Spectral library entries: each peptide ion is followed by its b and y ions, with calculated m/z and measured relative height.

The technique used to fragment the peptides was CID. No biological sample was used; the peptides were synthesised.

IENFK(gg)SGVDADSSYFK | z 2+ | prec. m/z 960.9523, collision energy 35
294.18 2 y2
357.18 5 b3
457.24 6 y3
504.25 19 b4
544.28 5 y4
631.31 24 y5
689.32 1 b12++
709.33 6 y12++
746.38 42 b5
782.87 9 y13++
814.37 2 b14++
817.37 27 y7
833.42 17 b6
839.89 23 y14++
887.90 2 b15++
890.44 3 b7
904.41 30 y15++
932.40 47 y8
989.51 15 b8
1031.47 9 y9
1088.49 43 y10
1104.53 10 b9
1175.52 100 y11
1290.60 11 b11
1377.63 3 b12
1417.66 20 y12
1464.66 2 b13
1564.73 5 y13
1627.72 4 b14
1678.77 2 y14
1774.79 3 b15

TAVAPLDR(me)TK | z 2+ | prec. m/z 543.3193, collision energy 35
173.09 6 b2
248.16 1 y2
272.16 18 b3
343.20 10 b4
372.22 20 y6++
407.74 32 y7++
418.28 13 y3
419.74 5 b8++
440.25 4 b5
457.28 34 y8++
470.27 3 b9++
492.80 5 y9++
533.30 53 y4
553.33 1 b6
646.39 4 y5
668.36 5 b7
743.44 100 y6
814.48 25 y7
838.48 2 b8
913.55 8 y8
939.53 4 b9

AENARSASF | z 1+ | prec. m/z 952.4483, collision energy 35
315.13 4 b3
386.17 4 b4
542.27 47 b5
567.29 15 y5
629.30 10 b6
638.33 11 y6
700.34 13 b7
752.37 100 y7
787.37 32 b8
881.41 2 y8

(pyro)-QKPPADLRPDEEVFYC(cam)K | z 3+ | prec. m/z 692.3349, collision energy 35
240.13 7 b2
337.19 2 b3
551.29 4 b10++
617.28 2 y4
620.30 20 b6
671.81 2 y10++
716.34 2 y5
728.35 73 y11++
729.86 13 b13++
785.86 4 y12++
803.40 2 b14++
821.38 4 y13++
845.39 2 y6
869.91 38 y14++
918.44 100 y15++
964.95 2 b16++
974.43 7 y7

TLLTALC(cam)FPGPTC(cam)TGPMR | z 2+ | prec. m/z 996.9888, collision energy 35
403.21 1 y3
460.23 3 y4
500.31 2 b5
561.28 3 y5
613.39 4 b6
721.31 5 y6
747.34 1 y13++
773.42 13 b7
782.86 2 y14++
833.38 6 y15++
889.92 7 y16++
919.41 9 y8
920.49 25 b8
946.46 1 y17++
976.43 11 y9
1017.54 2 b9
1073.49 100 y10
1074.57 51 b10
1220.56 32 y11
1272.67 3 b12
1380.59 23 y12
1432.70 2 b13
1493.67 10 y13
1533.74 2 b14
1564.71 2 y14
1818.86 1 b17

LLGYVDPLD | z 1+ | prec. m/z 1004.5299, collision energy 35
284.20 4 b3
344.18 26 y3
447.26 8 b4
459.21 46 y4
546.33 12 b5
558.28 12 y5
661.36 100 b6
721.34 6 y6
758.41 9 b7
778.36 29 y7
871.49 99 b8

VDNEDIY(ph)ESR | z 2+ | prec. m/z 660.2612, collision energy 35
215.10 4 b2
262.15 12 y2
329.15 7 b3
391.19 15 y3
458.19 18 b4
496.19 1 y7++
553.21 51 y8++
573.22 17 b5
610.73 15 y9++
634.22 100 y4
686.30 14 b6
747.31 39 y5
862.33 90 y6
929.33 4 b7
991.38 15 y7
1058.37 10 b8
1105.42 16 y8
1145.40 2 b9
1220.45 5 y9

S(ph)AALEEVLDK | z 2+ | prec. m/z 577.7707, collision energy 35
239.04 39 b2
262.14 39 y2
302.17 9 y5++
310.08 78 b3
366.69 5 y6++
375.22 41 y3
423.16 33 b4
458.75 18 y8++
474.29 39 y4
494.27 9 y9++
552.21 35 b5
603.33 46 y5
681.25 11 b6
732.38 89 y6
780.32 14 b7
845.46 100 y7
893.40 11 b8
916.50 21 y8
1008.43 15 b9

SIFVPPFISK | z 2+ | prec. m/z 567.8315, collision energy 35
201.12 11 b2
234.14 1 y2
344.71 10 y6++
348.19 30 b3
447.26 47 b4
467.77 33 y8++
544.31 1 b5
591.35 1 y5
688.40 100 y6
787.47 16 y7
788.43 6 b7
901.52 1 b8
934.54 47 y8

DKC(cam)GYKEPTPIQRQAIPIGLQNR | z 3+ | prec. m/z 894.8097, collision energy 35
404.16 5 b3
461.18 3 b4
530.30 1 y4
587.33 4 y5
588.77 3 b10++
624.24 12 b5
633.38 4 y11++
697.40 4 y12++
700.41 3 y6
752.34 12 b6
753.95 3 y13++
787.39 6 b13++
797.46 58 y7
802.47 19 y14++
851.42 13 b14++
853.00 10 y15++
881.38 10 b7
886.94 6 b15++
901.52 100 y16++
910.55 9 y8
943.48 30 b16++
966.04 78 y17++
978.43 1 b8
981.58 8 y9
1030.09 91 y18++
1048.55 4 b18++
1077.06 3 b19++
1079.48 3 b9
1109.64 10 y10
1111.62 27 y19++
1133.60 3 b20++
1140.13 81 y20++
1197.63 4 b21++
1220.15 29 y21++
1254.66 5 b22++
1289.62 3 b11